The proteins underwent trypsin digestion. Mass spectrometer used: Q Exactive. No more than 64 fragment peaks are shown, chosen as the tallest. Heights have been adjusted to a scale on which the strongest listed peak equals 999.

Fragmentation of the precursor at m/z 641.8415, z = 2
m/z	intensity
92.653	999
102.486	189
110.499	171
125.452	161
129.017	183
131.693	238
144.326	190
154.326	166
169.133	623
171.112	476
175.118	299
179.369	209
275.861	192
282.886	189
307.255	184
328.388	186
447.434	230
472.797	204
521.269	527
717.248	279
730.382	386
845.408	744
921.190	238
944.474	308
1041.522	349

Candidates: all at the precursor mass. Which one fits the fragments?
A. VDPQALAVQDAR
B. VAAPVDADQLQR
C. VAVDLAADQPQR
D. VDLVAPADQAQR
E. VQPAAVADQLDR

Answer: B

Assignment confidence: 0.99
Assigned peaks: b2 (171.112), y1 (175.118), y9(2+) (521.269), y6 (730.382), y7 (845.408), y8 (944.474), y9 (1041.522)